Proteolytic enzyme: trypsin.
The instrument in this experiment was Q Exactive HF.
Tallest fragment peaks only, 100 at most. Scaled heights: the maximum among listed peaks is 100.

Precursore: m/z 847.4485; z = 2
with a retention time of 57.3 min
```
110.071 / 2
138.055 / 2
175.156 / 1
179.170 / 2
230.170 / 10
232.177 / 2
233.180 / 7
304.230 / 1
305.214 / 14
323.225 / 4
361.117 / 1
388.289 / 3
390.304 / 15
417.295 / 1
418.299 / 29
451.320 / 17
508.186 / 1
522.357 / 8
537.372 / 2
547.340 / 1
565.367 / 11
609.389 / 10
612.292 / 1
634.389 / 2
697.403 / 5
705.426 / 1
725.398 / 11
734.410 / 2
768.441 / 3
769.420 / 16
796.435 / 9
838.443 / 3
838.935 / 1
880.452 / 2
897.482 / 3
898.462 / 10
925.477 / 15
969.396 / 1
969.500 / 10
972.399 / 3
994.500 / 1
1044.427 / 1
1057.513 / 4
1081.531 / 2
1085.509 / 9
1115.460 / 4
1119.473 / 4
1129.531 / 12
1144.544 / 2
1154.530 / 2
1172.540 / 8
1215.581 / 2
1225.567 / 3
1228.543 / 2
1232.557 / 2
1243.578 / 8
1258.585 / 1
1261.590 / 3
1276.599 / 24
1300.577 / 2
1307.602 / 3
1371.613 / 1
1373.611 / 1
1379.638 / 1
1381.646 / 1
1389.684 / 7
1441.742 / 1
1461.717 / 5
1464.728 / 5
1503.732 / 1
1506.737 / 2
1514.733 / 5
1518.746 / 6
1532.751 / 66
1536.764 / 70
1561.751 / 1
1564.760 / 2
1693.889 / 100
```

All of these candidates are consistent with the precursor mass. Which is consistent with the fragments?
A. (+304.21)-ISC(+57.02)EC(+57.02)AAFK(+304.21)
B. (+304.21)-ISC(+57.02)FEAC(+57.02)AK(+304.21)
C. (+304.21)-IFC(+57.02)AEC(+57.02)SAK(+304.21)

Answer: C

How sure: confident
Ions assigned: 1693.889 prec+ | 418.299 b1+ | 1276.599 y8+ | 451.320 y1+ | 769.420 y4+ | 925.477 b5+ | 390.304 a1+ | 305.214 intact tag | 1129.531 y7+ | 725.398 b3+ | 565.367 b2+ | 969.500 y6+ | 898.462 y5+ | 609.389 y3+ | 796.435 b4+ | 1085.509 b6+ | 522.357 y2+ | 1172.540 b7+ | 1243.578 b8+ | 697.403 a3+ | 1057.513 a6+ | 1225.567 b8-H2O+ | 897.482 a5+ | 768.441 a4+ | 838.443 prec-H2O++ | 1144.544 a7+ | 880.452 y5-H2O+ | 537.372 a2+ | 1215.581 a8+ | 1154.530 b7-H2O+ | 1258.585 y8-H2O+ | 508.186 internal-FC(+57.02)AE | 838.935 prec-NH3++ | 361.117 internal-C(+57.02)AE